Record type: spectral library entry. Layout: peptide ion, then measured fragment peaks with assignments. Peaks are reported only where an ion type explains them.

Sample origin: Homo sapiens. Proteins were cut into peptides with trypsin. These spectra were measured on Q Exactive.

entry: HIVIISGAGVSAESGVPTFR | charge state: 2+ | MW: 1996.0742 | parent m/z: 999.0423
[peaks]
110.071: 47% immonium H
223.156: 100% a2
251.150: 97% b2
332.207: 58% b3-H2O
350.218: 68% b3
435.309: 8% a4
463.303: 63% b4
520.287: 31% y4
576.385: 9% b5
791.482: 7% b8
1050.537: 27% y10
1149.586: 6% y11
1206.618: 30% y12
1277.653: 7% y13
1334.674: 37% y14
1421.698: 71% y15
1534.769: 38% y16
1647.868: 27% y17
1746.926: 51% y18
Certainty: very strong